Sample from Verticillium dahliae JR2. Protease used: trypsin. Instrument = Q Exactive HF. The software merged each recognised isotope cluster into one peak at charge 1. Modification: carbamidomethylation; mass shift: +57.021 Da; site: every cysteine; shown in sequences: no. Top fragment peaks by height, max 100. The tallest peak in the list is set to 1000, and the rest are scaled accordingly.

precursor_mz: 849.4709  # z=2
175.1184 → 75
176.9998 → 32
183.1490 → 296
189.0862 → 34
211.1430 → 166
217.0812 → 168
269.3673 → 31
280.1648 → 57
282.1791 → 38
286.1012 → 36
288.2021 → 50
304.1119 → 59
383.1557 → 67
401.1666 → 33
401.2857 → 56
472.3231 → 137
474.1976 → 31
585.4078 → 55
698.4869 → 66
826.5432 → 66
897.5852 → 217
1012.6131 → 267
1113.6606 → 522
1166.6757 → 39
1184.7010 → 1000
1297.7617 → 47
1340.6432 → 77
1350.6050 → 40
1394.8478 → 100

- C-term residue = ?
  R = arginine.

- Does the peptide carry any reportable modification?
  No, there is none to report.

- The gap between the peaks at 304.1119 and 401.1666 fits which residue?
  Delta = 97.0547; match: proline (P) (residue mass 97.0528).

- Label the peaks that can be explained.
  {"175.1184": "y1", "288.2021": "y2", "401.2857": "y3", "472.3231": "y4", "585.4078": "y5", "698.4869": "y6", "826.5432": "y7", "897.5852": "y8", "1012.6131": "y9", "1113.6606": "y10", "1184.7010": "y11", "1394.8478": "y13", "217.0812": "b2", "304.1119": "b3", "401.1666": "b4", "1166.6757": "y11-H2O", "286.1012": "b3-H2O", "383.1557": "b4-H2O", "189.0862": "a2", "183.1490": "int PI-CO", "211.1430": "int PI", "282.1791": "int PIA"}

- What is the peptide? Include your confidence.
  TDSPIATDAQLIALLR - 90%

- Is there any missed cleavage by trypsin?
  The peptide contains none.

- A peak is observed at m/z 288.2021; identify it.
  The ion y2 accounts for m/z 288.2021: the last 2 residues (LR), charge 1+.

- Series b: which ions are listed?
  b2, b3 and b4.